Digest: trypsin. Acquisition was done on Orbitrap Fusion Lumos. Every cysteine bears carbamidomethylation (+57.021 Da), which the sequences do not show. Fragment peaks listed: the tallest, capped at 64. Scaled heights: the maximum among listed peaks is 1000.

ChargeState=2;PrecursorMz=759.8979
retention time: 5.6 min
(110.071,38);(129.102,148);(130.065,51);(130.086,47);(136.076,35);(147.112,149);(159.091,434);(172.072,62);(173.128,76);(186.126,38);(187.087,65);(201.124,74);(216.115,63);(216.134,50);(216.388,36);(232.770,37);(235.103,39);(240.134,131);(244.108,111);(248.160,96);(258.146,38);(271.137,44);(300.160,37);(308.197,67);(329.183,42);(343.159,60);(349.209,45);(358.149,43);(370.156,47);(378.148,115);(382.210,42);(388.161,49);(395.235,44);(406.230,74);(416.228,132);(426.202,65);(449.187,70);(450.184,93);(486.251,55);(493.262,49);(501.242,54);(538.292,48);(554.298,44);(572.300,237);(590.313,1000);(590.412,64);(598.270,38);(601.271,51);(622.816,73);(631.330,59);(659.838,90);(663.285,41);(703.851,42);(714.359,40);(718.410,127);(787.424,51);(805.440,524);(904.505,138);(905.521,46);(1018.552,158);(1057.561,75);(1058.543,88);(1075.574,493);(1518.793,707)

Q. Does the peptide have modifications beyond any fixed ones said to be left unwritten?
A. No modifications to list.

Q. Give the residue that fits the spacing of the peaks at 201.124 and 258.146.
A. Gap: 57.022 | Match: glycine (G) | Residue mass: 57.021

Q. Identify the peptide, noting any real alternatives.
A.
1) LSGWGNVSKPSGTTK (0.99)

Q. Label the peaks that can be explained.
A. 147.11 [y1] | 248.16 [y2] | 349.21 [y3] | 406.23 [y4] | 493.26 [y5] | 590.31 [y6] | 718.41 [y7] | 805.44 [y8] | 904.51 [y9] | 1018.55 [y10] | 1075.57 [y11] | 538.29 [y11^2+] | 631.33 [y12^2+] | 659.84 [y13^2+] | 201.12 [b2] | 258.15 [b3] | 501.24 [b5] | 714.36 [b7] | 129.10 [y1-18] | 130.09 [y1-17] | 572.30 [y6-18] | 787.42 [y8-18] | 1057.56 [y11-18] | 1058.54 [y11-17] | 622.82 [y12-17^2+] | 240.13 [b3-18] | 598.27 [b6-17] | 173.13 [a2] | 1518.79 [p] | 172.07 [int. GN] | 216.12 [int. GW-28] | 216.13 [int. SK] | 244.11 [int. GW] | 343.16 [int. PSGT] | 358.15 [int. WGN] | 388.16 [int. SGWG] | 159.09 [immonium W]

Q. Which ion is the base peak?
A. At m/z 590.313: y6, corresponding to the last 6 residues (PSGTTK), charge 1+.

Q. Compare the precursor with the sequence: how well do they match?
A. Calculation gives m/z 759.8992, hence an error of -1.7 ppm.

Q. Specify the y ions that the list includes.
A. y1, y2, y3, y4, y5, y6, y7, y8, y9, y10, y11, y12 and y13.

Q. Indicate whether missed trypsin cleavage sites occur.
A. No.